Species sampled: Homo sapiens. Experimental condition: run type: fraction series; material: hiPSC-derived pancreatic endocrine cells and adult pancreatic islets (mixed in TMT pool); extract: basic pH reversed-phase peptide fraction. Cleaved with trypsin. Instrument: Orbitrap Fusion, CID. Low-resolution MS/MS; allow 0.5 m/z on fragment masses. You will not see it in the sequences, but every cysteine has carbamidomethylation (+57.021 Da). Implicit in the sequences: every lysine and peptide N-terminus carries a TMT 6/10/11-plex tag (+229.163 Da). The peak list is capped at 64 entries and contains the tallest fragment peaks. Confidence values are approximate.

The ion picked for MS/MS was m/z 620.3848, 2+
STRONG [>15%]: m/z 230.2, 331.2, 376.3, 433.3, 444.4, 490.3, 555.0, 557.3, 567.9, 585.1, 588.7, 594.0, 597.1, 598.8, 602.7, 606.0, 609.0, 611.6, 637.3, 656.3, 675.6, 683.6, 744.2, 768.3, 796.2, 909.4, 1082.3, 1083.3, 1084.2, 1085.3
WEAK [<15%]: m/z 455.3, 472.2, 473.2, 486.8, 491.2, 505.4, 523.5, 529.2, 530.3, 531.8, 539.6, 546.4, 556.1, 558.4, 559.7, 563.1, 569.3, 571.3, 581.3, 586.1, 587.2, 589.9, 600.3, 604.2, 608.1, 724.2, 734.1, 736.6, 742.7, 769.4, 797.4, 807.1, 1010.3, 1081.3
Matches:
1. TILPNPLSR: 99%
Bond coverage: 4 of 8; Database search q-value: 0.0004; Source protein: Receptor-type tyrosine-protein phosphatase R (PTPRR, Q15256); Position in protein: 423-431; Taxon: Homo sapiens; Measured neutral mass: 1238.755 Da; Order not fixed by the main ion series: P4-N5, P6-R9
Fragment ions: 331.2 b1 | 444.4 b2 | 455.3 y8++ or y4-NH3 | 472.2 y4 | 529.2 a3 | 557.3 b3 | 558.4 b3 13C | 569.3 y5-NH3 | 611.6 p-H2O++ | 683.6 y6 | 768.3 b5 | 769.4 b5 13C | 796.2 y7 | 797.4 y7 13C | 909.4 y8